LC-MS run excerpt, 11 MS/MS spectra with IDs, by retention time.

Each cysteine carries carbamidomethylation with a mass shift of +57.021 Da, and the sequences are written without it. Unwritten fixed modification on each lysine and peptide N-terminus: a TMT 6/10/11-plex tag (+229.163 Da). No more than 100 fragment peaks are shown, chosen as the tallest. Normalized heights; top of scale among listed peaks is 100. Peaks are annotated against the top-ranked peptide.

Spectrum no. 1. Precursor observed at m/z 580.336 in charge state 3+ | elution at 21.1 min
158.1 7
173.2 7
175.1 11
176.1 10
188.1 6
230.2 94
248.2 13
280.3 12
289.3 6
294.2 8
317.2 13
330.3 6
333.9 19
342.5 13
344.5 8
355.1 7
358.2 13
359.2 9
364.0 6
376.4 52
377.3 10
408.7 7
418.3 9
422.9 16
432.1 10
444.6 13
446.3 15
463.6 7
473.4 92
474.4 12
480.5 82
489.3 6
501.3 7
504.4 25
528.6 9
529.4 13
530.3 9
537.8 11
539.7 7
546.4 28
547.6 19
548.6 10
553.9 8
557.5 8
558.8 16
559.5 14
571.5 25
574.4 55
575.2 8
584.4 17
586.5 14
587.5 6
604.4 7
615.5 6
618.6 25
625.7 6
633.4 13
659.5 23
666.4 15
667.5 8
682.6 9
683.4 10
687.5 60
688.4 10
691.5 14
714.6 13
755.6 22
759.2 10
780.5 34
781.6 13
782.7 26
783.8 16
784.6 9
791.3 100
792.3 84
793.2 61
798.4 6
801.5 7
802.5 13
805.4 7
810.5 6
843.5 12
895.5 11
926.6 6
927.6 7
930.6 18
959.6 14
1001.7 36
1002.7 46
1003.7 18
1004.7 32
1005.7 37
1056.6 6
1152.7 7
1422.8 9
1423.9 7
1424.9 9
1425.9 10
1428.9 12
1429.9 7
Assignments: 376.4: y1, 504.4: y2, 633.4: y3, 317.2: y3²⁺, 780.5: y4, 895.5: y5, 1152.7: y7, 294.2: b1²⁺, 422.9: b3²⁺, 959.6: b4, 480.5: b4²⁺, 553.9: b5²⁺, 618.6: b6²⁺, 682.6: b7²⁺, 615.5: y3-H2O, 559.5: a1, 687.5: a2, 358.2: b2²⁺ or y1-H2O, 574.4: precursor-H2O³⁺, 377.3: y1+i, 781.6: y4+i
Peptide candidates: {"KQEDFEQK": 0.99}

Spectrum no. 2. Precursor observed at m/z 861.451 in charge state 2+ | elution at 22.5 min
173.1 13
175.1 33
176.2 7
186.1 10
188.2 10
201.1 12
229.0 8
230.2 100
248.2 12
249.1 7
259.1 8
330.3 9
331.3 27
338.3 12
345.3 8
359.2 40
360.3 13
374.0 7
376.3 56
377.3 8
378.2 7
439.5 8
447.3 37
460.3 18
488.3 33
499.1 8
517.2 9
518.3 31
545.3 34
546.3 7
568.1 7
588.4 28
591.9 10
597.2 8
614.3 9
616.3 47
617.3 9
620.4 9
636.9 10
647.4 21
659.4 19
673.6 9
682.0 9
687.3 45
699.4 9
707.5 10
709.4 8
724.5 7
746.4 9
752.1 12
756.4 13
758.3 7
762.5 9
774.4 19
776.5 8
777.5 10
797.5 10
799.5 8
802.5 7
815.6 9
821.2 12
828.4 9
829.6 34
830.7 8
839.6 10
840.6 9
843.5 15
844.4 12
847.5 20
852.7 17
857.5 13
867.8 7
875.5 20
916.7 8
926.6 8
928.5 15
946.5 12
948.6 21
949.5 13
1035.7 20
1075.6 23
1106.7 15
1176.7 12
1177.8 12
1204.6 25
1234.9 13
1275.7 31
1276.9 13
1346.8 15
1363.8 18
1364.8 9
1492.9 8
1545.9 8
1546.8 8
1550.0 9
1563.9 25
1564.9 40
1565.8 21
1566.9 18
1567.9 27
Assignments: 376.3: y1, 447.3: y2, 518.3: y3, 647.4: y4, 776.5: y5, 847.5: y6, 948.6: y7, 1035.7: y8, 1106.7: y9, 1177.8: y10, 1363.8: y12, 359.2: b1, 488.3: b2, 545.3: b3, 616.3: b4, 687.3: b5, 774.4: b6, 875.5: b7, 946.5: b8, 1075.6: b9, 1204.6: b10, 1275.7: b11, 756.4: b6-H2O, 857.5: b7-H2O, 928.5: b8-H2O, 331.3: a1, 460.3: a2, 588.4: a4, 659.4: a5, 746.4: a6, 1346.8: b12 or y12-NH3, 852.7: precursor-H2O²⁺, 360.3: b1+i, 377.3: y1+i, 546.3: b3+i, 617.3: b4+i, 949.5: y7+i, 1276.9: b11+i, 1364.8: y12+i
Peptide candidates: {"EEGAASTAEEAAK": 0.99}

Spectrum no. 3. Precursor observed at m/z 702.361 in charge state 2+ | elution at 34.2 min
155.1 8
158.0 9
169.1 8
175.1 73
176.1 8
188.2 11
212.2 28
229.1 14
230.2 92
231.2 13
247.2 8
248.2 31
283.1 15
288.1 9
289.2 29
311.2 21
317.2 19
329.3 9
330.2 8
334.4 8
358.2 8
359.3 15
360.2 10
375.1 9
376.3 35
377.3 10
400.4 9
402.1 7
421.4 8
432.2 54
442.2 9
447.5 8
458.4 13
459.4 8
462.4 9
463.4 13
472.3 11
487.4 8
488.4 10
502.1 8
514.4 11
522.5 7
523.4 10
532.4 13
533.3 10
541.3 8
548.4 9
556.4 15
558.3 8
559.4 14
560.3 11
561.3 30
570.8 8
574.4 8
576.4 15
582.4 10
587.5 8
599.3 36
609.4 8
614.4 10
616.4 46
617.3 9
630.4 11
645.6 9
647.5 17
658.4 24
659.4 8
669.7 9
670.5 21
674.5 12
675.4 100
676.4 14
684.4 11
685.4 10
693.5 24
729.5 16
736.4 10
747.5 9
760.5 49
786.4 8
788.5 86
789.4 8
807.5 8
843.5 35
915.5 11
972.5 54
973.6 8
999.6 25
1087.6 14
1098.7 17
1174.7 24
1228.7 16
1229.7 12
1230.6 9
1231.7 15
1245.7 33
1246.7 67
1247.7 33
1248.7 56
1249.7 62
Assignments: 175.1: y1, 462.4: y4, 616.4: y6, 729.5: y7, 843.5: y8, 972.5: y9, 1087.6: y10, 317.2: b1, 432.2: b2, 561.3: b3, 675.4: b4, 788.5: b5, 999.6: b8, 1098.7: b9, 288.1: y2-H2O, 599.3: y6-NH3, 658.4: b4-NH3, 289.2: a1 or y2-NH3, 693.5: precursor-H2O²⁺, 617.3: y6+i, 659.4: b4-NH3+i, 676.4: b4+i, 789.4: b5+i, 973.6: y9+i
Peptide candidates: {"SDENIPGGVMR": 0.99}

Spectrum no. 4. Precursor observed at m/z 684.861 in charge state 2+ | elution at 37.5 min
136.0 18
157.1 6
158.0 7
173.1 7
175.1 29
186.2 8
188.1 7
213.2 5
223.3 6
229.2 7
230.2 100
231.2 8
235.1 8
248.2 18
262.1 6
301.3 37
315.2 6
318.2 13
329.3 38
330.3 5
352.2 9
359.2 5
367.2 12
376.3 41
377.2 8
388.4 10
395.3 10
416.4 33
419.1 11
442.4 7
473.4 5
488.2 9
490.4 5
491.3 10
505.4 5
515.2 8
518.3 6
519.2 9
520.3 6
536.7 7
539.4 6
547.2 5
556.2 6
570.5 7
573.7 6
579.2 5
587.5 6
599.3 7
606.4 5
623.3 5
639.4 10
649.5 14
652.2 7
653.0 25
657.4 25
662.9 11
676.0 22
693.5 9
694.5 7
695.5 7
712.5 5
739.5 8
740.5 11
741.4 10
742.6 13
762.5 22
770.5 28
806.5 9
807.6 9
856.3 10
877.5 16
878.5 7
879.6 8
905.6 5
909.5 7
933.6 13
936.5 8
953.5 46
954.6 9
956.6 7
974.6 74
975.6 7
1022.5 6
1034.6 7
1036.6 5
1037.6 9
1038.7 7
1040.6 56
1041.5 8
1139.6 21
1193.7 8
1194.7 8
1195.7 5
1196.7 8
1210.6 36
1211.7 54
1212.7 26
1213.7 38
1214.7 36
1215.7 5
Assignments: 175.1: y1, 599.3: y4, 712.5: y5, 856.3: y7, 953.5: y8, 1040.6: y9, 329.3: b1, 416.4: b2, 570.5: b4, 657.4: b5, 770.5: b6, 933.6: b7, 1034.6: b8, 318.2: y2-NH3, 419.1: y3-NH3, 936.5: y8-NH3, 1022.5: y9-H2O, 639.4: b5-H2O, 301.3: a1, 388.4: a2, 742.6: a6, 905.6: a7, 676.0: precursor-H2O²⁺, 136.0: imm(Y), 954.6: y8+i, 1041.5: y9+i
Peptide candidates: {"VSPGSLYTCR": 0.99}

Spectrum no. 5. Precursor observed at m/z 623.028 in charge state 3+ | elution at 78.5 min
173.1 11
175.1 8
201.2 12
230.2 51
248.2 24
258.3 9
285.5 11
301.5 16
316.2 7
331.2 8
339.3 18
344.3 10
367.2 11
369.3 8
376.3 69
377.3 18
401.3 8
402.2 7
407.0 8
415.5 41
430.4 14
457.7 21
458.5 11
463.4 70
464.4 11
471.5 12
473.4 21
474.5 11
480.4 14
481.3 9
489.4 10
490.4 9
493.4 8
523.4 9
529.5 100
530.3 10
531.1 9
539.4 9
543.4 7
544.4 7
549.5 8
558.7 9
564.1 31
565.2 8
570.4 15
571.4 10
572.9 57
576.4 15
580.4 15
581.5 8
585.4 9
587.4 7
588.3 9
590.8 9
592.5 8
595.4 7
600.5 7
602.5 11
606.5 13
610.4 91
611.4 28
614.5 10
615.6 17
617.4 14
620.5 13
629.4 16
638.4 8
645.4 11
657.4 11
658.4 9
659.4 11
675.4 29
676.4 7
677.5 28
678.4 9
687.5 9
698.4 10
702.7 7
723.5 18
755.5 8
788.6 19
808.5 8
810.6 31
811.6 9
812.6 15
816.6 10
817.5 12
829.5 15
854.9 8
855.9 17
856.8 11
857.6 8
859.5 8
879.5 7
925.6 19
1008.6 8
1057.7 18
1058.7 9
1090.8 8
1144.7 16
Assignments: 376.3: y1, 463.4: y2, 610.4: y3, 723.5: y4, 810.6: y5, 925.6: y6, 258.3: b2²⁺, 602.5: b3, 829.5: b5, 415.5: b5²⁺, 1057.7: b7, 529.5: b7²⁺, 1144.7: b8, 572.9: b8²⁺, 629.4: b9²⁺, 592.5: y3-H2O, 585.4: b3-NH3, 698.4: b4-NH3, 564.1: b8-H2O²⁺, 620.5: b9-H2O²⁺, 687.5: a4, 617.4: precursor-H2O³⁺, 377.3: y1+i, 464.4: y2+i, 611.4: y3+i, 811.6: y5+i, 1058.7: b7+i
Peptide candidates: {"RESLNIDSIFSK": 0.99}

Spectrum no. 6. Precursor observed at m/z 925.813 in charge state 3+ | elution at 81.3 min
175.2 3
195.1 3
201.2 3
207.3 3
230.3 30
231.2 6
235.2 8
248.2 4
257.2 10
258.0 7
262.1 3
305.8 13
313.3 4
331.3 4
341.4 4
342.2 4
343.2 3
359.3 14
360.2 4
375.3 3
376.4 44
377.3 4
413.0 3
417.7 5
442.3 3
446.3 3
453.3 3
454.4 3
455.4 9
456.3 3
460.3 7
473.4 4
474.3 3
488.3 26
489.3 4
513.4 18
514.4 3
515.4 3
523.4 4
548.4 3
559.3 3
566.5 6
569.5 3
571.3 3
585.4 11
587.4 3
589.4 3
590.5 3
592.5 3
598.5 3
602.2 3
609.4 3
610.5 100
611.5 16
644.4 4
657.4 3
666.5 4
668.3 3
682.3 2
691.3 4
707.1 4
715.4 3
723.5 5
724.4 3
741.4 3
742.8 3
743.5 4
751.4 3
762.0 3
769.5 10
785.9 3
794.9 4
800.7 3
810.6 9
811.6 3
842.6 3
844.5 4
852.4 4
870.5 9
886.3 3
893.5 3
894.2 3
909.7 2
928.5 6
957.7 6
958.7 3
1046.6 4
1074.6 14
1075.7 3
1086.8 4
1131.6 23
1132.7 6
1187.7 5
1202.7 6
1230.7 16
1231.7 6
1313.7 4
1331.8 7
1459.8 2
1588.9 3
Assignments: 376.4: y1, 513.4: y2, 257.2: y2²⁺, 610.5: y3, 305.8: y3²⁺, 810.6: y5, 957.7: y6, 1086.8: y7, 1187.7: y8, 359.3: b1, 488.3: b2, 585.4: b3, 769.5: b5, 870.5: b6, 1074.6: b8, 1131.6: b9, 1230.7: b10, 1331.8: b11, 666.5: b11²⁺, 1459.8: b12, 1588.9: b13, 592.5: y3-H2O, 1313.7: b11-H2O, 331.3: a1, 460.3: a2, 360.2: b1+i, 377.3: y1+i, 489.3: b2+i, 514.4: y2+i, 611.5: y3+i, 811.6: y5+i, 958.7: y6+i, 1075.7: b8+i, 1132.7: b9+i, 1231.7: b10+i
Peptide candidates: {"EEPPSTGFGVTQETEFSIPHK": 0.99}

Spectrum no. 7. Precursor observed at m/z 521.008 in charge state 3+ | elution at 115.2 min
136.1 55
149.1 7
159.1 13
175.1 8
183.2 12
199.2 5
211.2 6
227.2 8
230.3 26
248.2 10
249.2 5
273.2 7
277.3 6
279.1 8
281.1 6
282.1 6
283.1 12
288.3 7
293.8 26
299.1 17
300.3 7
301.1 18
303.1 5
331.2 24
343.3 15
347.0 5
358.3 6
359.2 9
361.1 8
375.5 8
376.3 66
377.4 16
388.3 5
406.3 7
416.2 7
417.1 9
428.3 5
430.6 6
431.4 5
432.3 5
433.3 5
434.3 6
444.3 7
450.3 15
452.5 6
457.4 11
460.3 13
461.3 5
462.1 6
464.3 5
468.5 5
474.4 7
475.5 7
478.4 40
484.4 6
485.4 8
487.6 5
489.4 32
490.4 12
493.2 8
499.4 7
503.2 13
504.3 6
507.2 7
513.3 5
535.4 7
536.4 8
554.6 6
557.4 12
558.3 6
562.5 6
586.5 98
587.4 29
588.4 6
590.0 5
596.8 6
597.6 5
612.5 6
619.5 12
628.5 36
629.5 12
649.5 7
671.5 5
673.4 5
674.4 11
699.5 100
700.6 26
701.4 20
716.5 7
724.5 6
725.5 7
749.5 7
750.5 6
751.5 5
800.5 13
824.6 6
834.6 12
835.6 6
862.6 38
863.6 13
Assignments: 376.3: y1, 489.4: y2, 586.5: y3, 293.8: y3²⁺, 343.3: b1, 444.3: b2, 557.4: b3, 628.5: b4, 358.3: y1-H2O, 699.5: y4 or b5, 862.6: y5 or b6, 136.1: imm(Y), 377.4: y1+i, 490.4: y2+i, 587.4: y3+i, 629.5: b4+i
Peptide candidates: {"ITIAAYLPLK": 0.99}

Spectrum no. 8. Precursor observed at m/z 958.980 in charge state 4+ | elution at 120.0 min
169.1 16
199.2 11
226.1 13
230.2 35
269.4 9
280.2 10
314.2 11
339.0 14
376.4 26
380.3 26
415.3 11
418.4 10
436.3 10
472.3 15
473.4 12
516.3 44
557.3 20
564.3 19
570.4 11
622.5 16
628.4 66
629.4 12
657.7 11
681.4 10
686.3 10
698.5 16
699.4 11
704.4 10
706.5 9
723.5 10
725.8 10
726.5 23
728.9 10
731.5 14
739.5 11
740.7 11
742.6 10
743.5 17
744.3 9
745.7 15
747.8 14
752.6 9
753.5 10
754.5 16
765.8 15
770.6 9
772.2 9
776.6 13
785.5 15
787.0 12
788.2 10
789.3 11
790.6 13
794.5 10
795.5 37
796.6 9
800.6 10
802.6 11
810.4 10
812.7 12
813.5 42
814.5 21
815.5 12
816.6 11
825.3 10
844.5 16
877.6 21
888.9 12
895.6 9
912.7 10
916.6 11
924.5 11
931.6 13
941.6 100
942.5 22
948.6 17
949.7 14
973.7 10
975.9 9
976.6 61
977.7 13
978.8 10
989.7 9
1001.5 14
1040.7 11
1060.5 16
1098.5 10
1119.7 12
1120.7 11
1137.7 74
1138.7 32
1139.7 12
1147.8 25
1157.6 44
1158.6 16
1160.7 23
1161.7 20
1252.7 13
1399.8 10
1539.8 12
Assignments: 557.3: y5, 628.4: y6, 743.5: y7, 844.5: y8, 941.6: y9, 1040.7: y10, 1137.7: y11, 1252.7: y12, 1399.8: y13, 973.7: y18²⁺, 1147.8: y22²⁺, 415.3: b3, 516.3: b4, 726.5: b6, 813.5: b7, 976.6: b8, 1160.7: b10, 924.5: y9-NH3, 1119.7: y11-H2O, 795.5: b7-H2O, 948.6: a8, 629.4: y6+i, 744.3: y7+i, 796.6: b7-H2O+i, 814.5: b7+i, 942.5: y9+i, 977.7: b8+i, 1138.7: y11+i, 1161.7: b10+i
Peptide candidates: {"GGATPLSYPSPGPQPPGPSWTATFDPVPTDAPTSPR": 0.99}

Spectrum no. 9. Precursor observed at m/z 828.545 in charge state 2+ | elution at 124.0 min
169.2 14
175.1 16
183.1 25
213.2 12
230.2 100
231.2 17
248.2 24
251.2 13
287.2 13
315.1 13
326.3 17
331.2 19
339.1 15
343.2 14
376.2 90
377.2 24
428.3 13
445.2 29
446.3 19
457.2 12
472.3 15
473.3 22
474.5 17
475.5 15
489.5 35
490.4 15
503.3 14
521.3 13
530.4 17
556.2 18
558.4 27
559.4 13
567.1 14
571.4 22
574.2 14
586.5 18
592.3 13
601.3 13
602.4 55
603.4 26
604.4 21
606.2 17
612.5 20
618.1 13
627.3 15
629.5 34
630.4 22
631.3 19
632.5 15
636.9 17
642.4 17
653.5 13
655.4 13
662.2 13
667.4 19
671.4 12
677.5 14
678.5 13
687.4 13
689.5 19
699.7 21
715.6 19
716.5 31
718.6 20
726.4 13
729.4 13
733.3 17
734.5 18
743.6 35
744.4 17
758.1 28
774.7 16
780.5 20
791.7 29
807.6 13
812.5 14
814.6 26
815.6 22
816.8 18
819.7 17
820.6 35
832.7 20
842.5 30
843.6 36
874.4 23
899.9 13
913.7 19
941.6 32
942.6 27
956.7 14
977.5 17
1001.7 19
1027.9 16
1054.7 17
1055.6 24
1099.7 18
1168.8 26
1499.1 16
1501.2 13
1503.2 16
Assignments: 376.2: y1, 489.5: y2, 602.4: y3, 715.6: y4, 814.6: y5, 913.7: y6, 1027.9: y7, 331.2: b1, 445.2: b2, 558.4: b3, 629.5: b4, 743.6: b5, 842.5: b6, 941.6: b7, 1054.7: b8, 428.3: b2-NH3, 612.5: b4-NH3, 726.4: b5-NH3, 530.4: a3, 601.3: a4, 819.7: precursor-H2O²⁺, 377.2: y1+i, 490.4: y2+i, 559.4: b3+i, 603.4: y3+i, 744.4: b5+i
Peptide candidates: {"TNLANVVLLLK": 0.99}

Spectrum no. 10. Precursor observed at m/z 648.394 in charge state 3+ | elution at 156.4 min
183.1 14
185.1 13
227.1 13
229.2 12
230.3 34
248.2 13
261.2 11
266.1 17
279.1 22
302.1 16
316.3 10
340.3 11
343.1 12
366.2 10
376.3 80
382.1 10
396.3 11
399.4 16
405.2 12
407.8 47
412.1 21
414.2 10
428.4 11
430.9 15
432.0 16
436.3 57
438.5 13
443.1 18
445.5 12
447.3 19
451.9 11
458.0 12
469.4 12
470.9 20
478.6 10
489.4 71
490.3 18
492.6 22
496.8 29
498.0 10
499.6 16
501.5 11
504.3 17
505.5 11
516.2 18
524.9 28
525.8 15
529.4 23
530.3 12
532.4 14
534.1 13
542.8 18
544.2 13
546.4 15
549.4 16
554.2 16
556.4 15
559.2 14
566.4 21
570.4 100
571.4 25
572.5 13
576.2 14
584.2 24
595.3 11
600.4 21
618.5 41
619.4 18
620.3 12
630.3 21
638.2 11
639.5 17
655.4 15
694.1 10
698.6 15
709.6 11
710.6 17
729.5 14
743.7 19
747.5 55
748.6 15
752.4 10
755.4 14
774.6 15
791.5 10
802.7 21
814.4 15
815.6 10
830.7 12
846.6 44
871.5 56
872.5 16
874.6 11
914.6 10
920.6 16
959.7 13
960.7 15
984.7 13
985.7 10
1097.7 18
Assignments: 376.3: y1, 489.4: y2, 618.5: y3, 747.5: y4, 846.6: y5, 959.7: y6, 570.4: b3, 814.4: b5, 407.8: b5²⁺, 871.5: b6, 436.3: b6²⁺, 1097.7: b8, 549.4: b8²⁺, 600.4: y3-H2O, 729.5: y4-H2O, 428.4: a2, 490.3: y2+i, 571.4: b3+i, 619.4: y3+i, 748.6: y4+i, 872.5: b6+i
Peptide candidates: {"IINPM(+15.99)GLLVEELK": 0.99}

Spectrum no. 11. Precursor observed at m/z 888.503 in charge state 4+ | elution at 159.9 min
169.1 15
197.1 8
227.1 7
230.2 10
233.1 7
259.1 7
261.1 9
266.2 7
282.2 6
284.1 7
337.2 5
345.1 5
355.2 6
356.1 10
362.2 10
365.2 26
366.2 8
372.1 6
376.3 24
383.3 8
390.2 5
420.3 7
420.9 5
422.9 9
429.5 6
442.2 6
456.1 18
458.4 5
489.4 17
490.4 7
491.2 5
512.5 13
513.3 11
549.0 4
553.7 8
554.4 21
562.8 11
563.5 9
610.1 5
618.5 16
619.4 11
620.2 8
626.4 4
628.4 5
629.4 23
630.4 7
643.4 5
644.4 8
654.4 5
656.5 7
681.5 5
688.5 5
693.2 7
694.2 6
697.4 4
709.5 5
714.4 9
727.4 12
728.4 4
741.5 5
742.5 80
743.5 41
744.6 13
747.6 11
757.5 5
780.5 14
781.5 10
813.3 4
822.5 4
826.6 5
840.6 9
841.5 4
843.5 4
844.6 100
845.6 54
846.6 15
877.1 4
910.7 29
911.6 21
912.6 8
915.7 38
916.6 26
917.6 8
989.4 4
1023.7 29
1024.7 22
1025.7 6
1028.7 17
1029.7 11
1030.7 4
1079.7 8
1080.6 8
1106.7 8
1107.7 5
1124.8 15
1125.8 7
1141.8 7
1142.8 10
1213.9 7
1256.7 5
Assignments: 376.3: y1, 489.4: y2, 618.5: y3, 747.6: y4, 844.6: y5, 422.9: y5²⁺, 915.7: y6, 458.4: y6²⁺, 1028.7: y7, 1141.8: y8, 629.4: b4, 742.5: b5, 910.7: b7, 456.1: b7²⁺, 1023.7: b8, 1124.8: b9, 826.6: y5-H2O, 1106.7: b9-H2O, 490.4: y2+i, 630.4: b4+i, 743.5: b5+i, 845.6: y5+i, 911.6: b7+i, 916.6: y6+i, 1024.7: b8+i, 1029.7: y7+i
Peptide candidates: {"VVSNLPAITMEEVAPVSVSDAALLAPEEIK": 0.90}

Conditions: Sample from Homo sapiens. The proteins had been digested by trypsin. The measurements used Orbitrap Fusion as the mass spectrometer and HCD for fragmentation. MS2 resolution: low (0.5 m/z tolerance).